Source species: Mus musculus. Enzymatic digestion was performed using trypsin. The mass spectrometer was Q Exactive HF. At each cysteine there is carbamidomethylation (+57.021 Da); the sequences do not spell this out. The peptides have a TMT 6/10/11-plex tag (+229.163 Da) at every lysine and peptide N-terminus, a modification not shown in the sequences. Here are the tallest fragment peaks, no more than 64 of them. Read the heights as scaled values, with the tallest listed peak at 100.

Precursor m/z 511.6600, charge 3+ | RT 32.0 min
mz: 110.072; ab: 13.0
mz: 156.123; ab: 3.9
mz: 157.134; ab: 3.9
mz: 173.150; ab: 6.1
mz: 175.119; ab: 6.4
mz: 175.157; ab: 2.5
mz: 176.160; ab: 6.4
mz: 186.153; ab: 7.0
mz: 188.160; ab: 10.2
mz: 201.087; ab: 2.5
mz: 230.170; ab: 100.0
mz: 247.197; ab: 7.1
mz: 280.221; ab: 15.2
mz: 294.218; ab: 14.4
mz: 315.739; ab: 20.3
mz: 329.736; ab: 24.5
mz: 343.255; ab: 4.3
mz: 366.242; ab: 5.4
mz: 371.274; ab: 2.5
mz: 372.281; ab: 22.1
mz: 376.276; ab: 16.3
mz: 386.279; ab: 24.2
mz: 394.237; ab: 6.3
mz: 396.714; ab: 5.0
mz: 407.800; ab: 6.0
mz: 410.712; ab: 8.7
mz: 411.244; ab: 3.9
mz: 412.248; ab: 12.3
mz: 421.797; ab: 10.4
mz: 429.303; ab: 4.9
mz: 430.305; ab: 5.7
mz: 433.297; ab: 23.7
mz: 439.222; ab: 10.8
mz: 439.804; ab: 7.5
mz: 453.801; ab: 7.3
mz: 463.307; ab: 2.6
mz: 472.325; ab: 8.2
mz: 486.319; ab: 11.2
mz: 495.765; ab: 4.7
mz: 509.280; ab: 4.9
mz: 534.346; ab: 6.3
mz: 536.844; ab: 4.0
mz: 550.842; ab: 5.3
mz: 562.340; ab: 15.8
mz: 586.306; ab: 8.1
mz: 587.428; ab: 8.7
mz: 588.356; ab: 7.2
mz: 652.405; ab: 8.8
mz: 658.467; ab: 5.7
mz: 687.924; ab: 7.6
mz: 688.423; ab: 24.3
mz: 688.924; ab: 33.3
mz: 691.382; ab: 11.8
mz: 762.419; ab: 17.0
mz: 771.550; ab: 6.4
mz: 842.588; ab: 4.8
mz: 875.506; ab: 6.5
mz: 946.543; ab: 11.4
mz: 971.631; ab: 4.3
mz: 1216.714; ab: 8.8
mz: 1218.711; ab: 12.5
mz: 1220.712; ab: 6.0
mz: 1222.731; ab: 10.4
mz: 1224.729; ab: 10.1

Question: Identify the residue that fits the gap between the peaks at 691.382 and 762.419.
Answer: It works out to 71.037, which fits alanine (A) (residue mass 71.037).

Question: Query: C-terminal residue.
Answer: Lysine (K).

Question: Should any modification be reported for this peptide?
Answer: No modification to report.

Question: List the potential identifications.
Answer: KALAEEGK
Chance of being right: 99%

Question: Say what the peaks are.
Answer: 376.276 y1; 433.297 y2; 562.340 y3; 691.382 y4; 762.419 y5; 875.506 y6; 946.543 y7; 587.428 b1; 294.218 b1++; 658.467 b2; 329.736 b2++; 771.550 b3; 386.279 b3++; 842.588 b4; 421.797 b4++; 971.631 b5; 486.319 b5++; 550.842 b6++; 230.170 intact tag